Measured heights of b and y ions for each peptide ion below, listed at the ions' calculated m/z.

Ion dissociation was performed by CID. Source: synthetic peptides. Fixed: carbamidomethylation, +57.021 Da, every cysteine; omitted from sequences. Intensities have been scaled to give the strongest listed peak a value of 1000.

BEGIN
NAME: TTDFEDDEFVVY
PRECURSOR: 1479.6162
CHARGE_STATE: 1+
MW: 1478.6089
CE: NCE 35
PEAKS
465.198 / 1 "b4"
527.286 / 3 "y4"
594.241 / 15 "b5"
656.329 / 5 "y5"
709.268 / 30 "b6"
771.356 / 9 "y6"
824.294 / 46 "b7"
953.337 / 102 "b8"
1015.425 / 2 "y8"
1100.406 / 240 "b9"
1162.494 / 18 "y9"
1199.474 / 654 "b10"
1277.521 / 31 "y10"
1298.542 / 1000 "b11"
1378.568 / 42 "y11"
END

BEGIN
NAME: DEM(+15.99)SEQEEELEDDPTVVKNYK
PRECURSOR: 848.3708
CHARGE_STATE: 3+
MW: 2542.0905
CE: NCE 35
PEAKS
245.077 / 21 "b2"
276.661 / 2 "y4^2"
310.176 / 34 "y2"
326.195 / 16 "y5^2"
392.112 / 106 "b3"
424.219 / 23 "y3"
426.253 / 28 "y7^2"
474.779 / 184 "y8^2"
479.144 / 32 "b4"
532.293 / 66 "y9^2"
552.314 / 46 "y4"
589.806 / 58 "y10^2"
608.187 / 71 "b5"
651.382 / 91 "y5"
654.328 / 113 "y11^2"
710.870 / 129 "y12^2"
736.245 / 81 "b6"
750.451 / 42 "y6"
775.391 / 277 "y13^2"
839.912 / 1000 "y14^2"
865.288 / 38 "b7"
904.433 / 252 "y15^2"
948.551 / 83 "y8"
968.463 / 375 "y16^2"
994.331 / 48 "b8"
1032.984 / 175 "y17^2"
1060.447 / 48 "b18^2"
1063.578 / 24 "y9"
1076.500 / 964 "y18^2"
1117.468 / 29 "b19^2"
1123.373 / 35 "b9"
1150.018 / 438 "y19^2"
1178.605 / 24 "y10"
1199.000 / 55 "b20^2"
1214.539 / 22 "y20^2"
1236.457 / 60 "b10"
1307.648 / 41 "y11"
1365.500 / 24 "b11"
1420.732 / 26 "y12"
1480.527 / 14 "b12"
1549.774 / 30 "y13"
1595.554 / 16 "b13"
1692.606 / 4 "b14"
1793.654 / 3 "b15"
END

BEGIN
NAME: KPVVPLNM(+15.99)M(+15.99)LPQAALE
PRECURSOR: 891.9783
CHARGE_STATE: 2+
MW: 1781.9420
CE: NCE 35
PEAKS
261.145 / 8 "y2"
325.223 / 52 "b3"
332.182 / 3 "y3"
403.219 / 22 "y4"
424.292 / 458 "b4"
448.257 / 1 "b8^2"
521.345 / 8 "b5"
531.277 / 4 "y5"
578.317 / 6 "b10^2"
626.843 / 13 "b11^2"
628.330 / 339 "y6"
634.429 / 48 "b6"
690.873 / 68 "b12^2"
726.391 / 213 "b13^2"
741.414 / 41 "y7"
748.472 / 71 "b7"
761.910 / 708 "b14^2"
818.452 / 1000 "b15^2"
895.507 / 2 "b8"
1035.485 / 35 "y9"
1042.542 / 29 "b9"
1149.528 / 50 "y10"
1155.626 / 371 "b10"
1252.679 / 12 "b11"
1262.612 / 4 "y11"
1359.665 / 375 "y12"
1380.738 / 60 "b12"
1451.775 / 21 "b13"
1458.733 / 28 "y13"
1522.812 / 18 "b14"
1557.802 / 11 "y14"
1635.896 / 2 "b15"
1654.854 / 1 "y15"
END

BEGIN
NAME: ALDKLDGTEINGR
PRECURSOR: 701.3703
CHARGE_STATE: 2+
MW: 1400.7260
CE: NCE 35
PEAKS
232.140 / 13 "y2"
300.155 / 47 "b3"
345.182 / 1 "y6^2"
346.183 / 74 "y3"
357.195 / 60 "b7^2"
428.250 / 115 "b4"
431.207 / 3 "y8^2"
459.267 / 157 "y4"
472.240 / 41 "b9^2"
528.782 / 9 "b10^2"
541.334 / 344 "b5"
551.796 / 364 "y10^2"
588.310 / 119 "y5"
609.310 / 378 "y11^2"
614.314 / 8 "b12^2"
656.361 / 454 "b6"
665.852 / 73 "y12^2"
689.358 / 81 "y6"
713.383 / 23 "b7"
746.379 / 776 "y7"
814.430 / 51 "b8"
861.406 / 1000 "y8"
943.473 / 65 "b9"
974.490 / 757 "y9"
1056.557 / 59 "b10"
1102.585 / 28 "y10"
1170.600 / 23 "b11"
1217.612 / 56 "y11"
1227.622 / 6 "b12"
END

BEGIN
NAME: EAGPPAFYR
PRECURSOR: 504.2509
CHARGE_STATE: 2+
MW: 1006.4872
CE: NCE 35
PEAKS
175.119 / 136 "y1"
201.087 / 138 "b2"
258.108 / 10 "b3"
327.174 / 18 "y5^2"
338.182 / 960 "y2"
355.161 / 6 "b4"
375.700 / 591 "y6^2"
404.211 / 655 "y7^2"
439.730 / 36 "y8^2"
452.214 / 12 "b5"
485.251 / 1000 "y3"
523.251 / 12 "b6"
556.288 / 270 "y4"
653.341 / 568 "y5"
670.320 / 19 "b7"
750.393 / 42 "y6"
807.415 / 159 "y7"
833.383 / 16 "b8"
878.452 / 4 "y8"
END

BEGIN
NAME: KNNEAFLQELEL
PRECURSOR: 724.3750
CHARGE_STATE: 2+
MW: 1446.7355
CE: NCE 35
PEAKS
243.145 / 133 "b2"
261.145 / 37 "y2"
357.188 / 7 "b3"
374.229 / 35 "y3"
409.214 / 2 "b7^2"
473.243 / 6 "b8^2"
486.231 / 69 "b4"
503.271 / 87 "y4"
537.764 / 57 "b9^2"
557.268 / 193 "b5"
594.306 / 153 "b10^2"
631.330 / 235 "y5"
658.828 / 1000 "b11^2"
704.336 / 306 "b6"
744.414 / 171 "y6"
817.420 / 367 "b7"
891.482 / 133 "y7"
945.479 / 316 "b8"
962.519 / 58 "y8"
1074.521 / 191 "b9"
1091.562 / 9 "y9"
1187.605 / 377 "b10"
1205.605 / 10 "y10"
1316.648 / 18 "b11"
1319.648 / 1 "y11"
END

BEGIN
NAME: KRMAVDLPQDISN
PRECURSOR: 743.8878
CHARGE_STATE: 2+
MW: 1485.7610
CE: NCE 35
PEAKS
220.093 / 18 "y2"
285.203 / 36 "b2"
333.177 / 38 "y3"
351.192 / 13 "b6^2"
416.244 / 23 "b3"
448.204 / 29 "y4"
456.260 / 46 "b8^2"
487.281 / 48 "b4"
520.289 / 89 "b9^2"
576.262 / 72 "y5"
577.803 / 743 "b10^2"
586.349 / 237 "b5"
634.345 / 810 "b11^2"
673.315 / 690 "y6"
677.861 / 1000 "b12^2"
701.376 / 909 "b6"
786.399 / 648 "y7"
814.460 / 863 "b7"
901.426 / 62 "y8"
911.513 / 73 "b8"
1000.495 / 56 "y9"
1039.572 / 132 "b9"
1071.532 / 24 "y10"
1154.599 / 252 "b10"
1202.572 / 26 "y11"
1267.683 / 42 "b11"
1354.715 / 14 "b12"
1358.673 / 57 "y12"
END

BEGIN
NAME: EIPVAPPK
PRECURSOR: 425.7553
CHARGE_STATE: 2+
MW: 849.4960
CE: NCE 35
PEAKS
147.113 / 5 "y1"
243.134 / 196 "b2"
244.166 / 23 "y2"
304.692 / 1000 "y6^2"
340.187 / 3 "b3"
341.218 / 746 "y3"
361.234 / 3 "y7^2"
412.255 / 89 "y4"
439.255 / 1 "b4"
510.292 / 21 "b5"
511.324 / 9 "y5"
607.345 / 7 "b6"
608.377 / 516 "y6"
704.398 / 1 "b7"
721.461 / 1 "y7"
END

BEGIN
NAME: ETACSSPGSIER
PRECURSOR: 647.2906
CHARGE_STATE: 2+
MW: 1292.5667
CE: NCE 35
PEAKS
231.098 / 11 "b2"
302.135 / 26 "b3"
304.162 / 83 "y2"
373.196 / 7 "y7^2"
417.246 / 105 "y3"
462.165 / 51 "b4"
496.727 / 79 "y9^2"
504.278 / 41 "y4"
532.245 / 172 "y10^2"
549.197 / 32 "b5"
561.299 / 48 "y5"
636.229 / 83 "b6"
658.352 / 1000 "y6"
733.282 / 9 "b7"
745.384 / 299 "y7"
790.304 / 3 "b8"
832.416 / 348 "y8"
877.336 / 16 "b9"
990.420 / 16 "b10"
992.447 / 100 "y9"
1063.484 / 70 "y10"
1119.462 / 22 "b11"
1164.531 / 2 "y11"
END

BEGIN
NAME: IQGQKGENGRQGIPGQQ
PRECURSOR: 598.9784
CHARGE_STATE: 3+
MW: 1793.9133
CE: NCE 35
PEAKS
242.150 / 11 "b2"
275.135 / 3 "y2"
299.171 / 1 "b3"
332.156 / 3 "y3"
371.198 / 1 "b7^2"
427.230 / 2 "b4"
428.220 / 4 "b8^2"
429.209 / 292 "y4"
456.730 / 1 "b9^2"
534.781 / 10 "b10^2"
542.293 / 4 "y5"
555.325 / 5 "b5"
612.346 / 1 "b6"
620.805 / 2 "y12^2"
627.321 / 13 "b12^2"
683.863 / 1000 "b13^2"
684.853 / 122 "y13^2"
727.373 / 2 "y7"
732.389 / 16 "b14^2"
741.389 / 2 "b7"
760.900 / 22 "b15^2"
777.393 / 77 "y15^2"
824.929 / 271 "b16^2"
841.422 / 5 "y16^2"
883.474 / 1 "y8"
940.496 / 1 "y9"
1054.539 / 1 "y10"
1068.554 / 1 "b10"
1366.719 / 1 "b13"
1368.698 / 1 "y13"
1520.793 / 1 "b15"
END